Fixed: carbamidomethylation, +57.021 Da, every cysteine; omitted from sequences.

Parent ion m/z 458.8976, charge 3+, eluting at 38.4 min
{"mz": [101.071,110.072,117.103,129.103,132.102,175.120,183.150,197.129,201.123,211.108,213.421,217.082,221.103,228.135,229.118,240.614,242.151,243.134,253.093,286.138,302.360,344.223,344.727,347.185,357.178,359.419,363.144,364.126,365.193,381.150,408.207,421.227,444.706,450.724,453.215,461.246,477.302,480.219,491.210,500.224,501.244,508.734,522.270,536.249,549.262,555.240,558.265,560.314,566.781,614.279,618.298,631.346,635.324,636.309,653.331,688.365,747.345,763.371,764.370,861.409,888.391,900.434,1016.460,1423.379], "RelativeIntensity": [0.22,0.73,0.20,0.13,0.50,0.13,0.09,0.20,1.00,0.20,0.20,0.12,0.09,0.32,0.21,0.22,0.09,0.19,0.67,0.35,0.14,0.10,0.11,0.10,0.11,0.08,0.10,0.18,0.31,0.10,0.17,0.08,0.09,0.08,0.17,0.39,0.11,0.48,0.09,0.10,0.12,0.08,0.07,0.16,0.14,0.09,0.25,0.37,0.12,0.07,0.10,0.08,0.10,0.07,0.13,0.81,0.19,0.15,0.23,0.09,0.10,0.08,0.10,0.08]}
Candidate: VQHDPSVHTNQL, probability 0.99
PTMs: none
Calculated mass: 1373.6688 Da
Error: +1.6 ppm
Explained intensity: 36%
From protein: NAD-dependent malic enzyme, mitochondrial (MAE1, P36013)
Protein's organism: Saccharomyces cerevisiae
Neutral mass: 1373.671 Da
What each peak is: 101.071 = imm Q | 110.072 = imm H | 132.102 = y1+ | 211.108 = b2-NH3+ | 228.135 = b2+ | 240.614 = b4++ | 242.151 = y2-H2O+ | 243.134 = y2-NH3+ | 347.185 = b3-H2O+ | 357.178 = y3-NH3+ | 365.193 = b3+ | 381.150 = int. QHD | 450.724 = b8++ | 480.219 = b4+ | 501.244 = b9++ | 522.270 = int. PSVHT | 549.262 = b10-H2O++ | 558.265 = b10++ | 636.309 = int. PSVHTN | 763.371 = b7+ | 900.434 = b8+

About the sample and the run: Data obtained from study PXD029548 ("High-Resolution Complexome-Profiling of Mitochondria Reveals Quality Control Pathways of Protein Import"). Species sampled: Saccharomyces cerevisiae. Sample details: material: isolated mitochondria; extract: digitonin-solubilised protein complexes, blue native gel slice; fraction: gel slice 113. Peptides were generated by digestion with trypsin. Run on Orbitrap Exploris 480.